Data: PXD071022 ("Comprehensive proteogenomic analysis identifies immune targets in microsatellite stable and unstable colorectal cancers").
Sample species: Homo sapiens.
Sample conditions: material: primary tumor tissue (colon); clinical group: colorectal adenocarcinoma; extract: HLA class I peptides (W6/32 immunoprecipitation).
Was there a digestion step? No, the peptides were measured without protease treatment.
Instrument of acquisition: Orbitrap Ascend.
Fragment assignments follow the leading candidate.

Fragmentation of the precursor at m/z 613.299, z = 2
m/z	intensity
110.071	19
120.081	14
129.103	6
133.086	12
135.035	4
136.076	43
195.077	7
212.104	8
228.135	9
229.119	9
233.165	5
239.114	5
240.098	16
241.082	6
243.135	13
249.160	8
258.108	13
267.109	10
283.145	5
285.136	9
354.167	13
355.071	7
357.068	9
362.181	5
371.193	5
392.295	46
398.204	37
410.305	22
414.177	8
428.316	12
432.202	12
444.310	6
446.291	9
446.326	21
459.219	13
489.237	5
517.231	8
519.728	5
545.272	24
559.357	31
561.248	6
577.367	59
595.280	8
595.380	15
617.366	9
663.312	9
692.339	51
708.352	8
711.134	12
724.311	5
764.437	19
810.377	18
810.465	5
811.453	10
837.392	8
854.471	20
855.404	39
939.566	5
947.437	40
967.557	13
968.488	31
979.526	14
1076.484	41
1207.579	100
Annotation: y3 (398.204) | y4 (545.272) | y5 (692.339) | y6 (855.404) | y7 (968.488) | b2 (258.108) | b3 (371.193) | y2-H2O (243.135) | y6-H2O (837.392) | b2-H2O (240.098) | b2-NH3 (241.082) | b3-NH3 (354.167) | b4-NH3 (517.231) | b5-H2O (663.312) | b6-H2O (810.377) | b7-H2O (947.437) | b8-H2O (1076.484) | internal HE-CO (239.114) | internal HE (267.109) | internal FH (285.136) | internal FHE (414.177) | internal FFH (432.202) | internal FFHE (561.248) | H immonium (110.071) | F immonium (120.081) | Y immonium (136.076)
Possible peptides:
1. QELYFFHEL (99%)
Modified residues: none
Calculated monoisotopic mass: 1224.5815 Da
Explained intensity: 47%
Bonds covered: 5 of 8
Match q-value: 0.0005
Species: Homo sapiens
Observed mass: 1224.583 Da